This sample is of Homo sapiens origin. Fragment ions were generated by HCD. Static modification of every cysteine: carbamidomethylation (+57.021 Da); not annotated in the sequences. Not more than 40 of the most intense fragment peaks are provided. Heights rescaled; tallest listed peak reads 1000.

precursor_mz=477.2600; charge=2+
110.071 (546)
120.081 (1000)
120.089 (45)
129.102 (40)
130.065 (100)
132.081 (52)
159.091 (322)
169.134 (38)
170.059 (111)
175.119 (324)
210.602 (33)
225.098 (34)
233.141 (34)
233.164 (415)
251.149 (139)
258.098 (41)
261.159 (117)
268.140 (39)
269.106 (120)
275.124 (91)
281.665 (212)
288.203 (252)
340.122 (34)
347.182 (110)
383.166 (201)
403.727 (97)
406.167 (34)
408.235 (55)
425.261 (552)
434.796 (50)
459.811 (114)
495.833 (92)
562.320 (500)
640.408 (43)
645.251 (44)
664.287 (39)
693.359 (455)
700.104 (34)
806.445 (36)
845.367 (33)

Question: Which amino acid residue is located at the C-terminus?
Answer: R, arginine.

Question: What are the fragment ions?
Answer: Imm-H = 110.071, Imm-F = 120.081, y1 = 175.119, a2 = 233.164, int(HL) = 251.149, b2 = 261.159, int(MH) = 269.106, int(HH) = 275.124, y4^2 = 281.665, y2 = 288.203, y5^2 = 347.182, y6^2 = 403.727, int(MHH) = 406.167, y3-NH3 = 408.235, y3 = 425.261, y4 = 562.320, y5 = 693.359, y6 = 806.445

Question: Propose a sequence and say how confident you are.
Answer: FLMHHLR
Confidence: 99%

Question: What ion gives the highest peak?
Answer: At m/z 120.081: Imm-F, corresponding to the immonium ion of phenylalanine.

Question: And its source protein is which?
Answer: DDB1- and CUL4-associated factor 8 (DCAF8, Q5TAQ9), residues 547 to 553.

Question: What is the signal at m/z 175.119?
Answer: The peak at m/z 175.119 is the ion y1, which here means the last residue (R), charge 1+.

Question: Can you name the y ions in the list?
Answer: y1, y2, y3, y4, y5 and y6.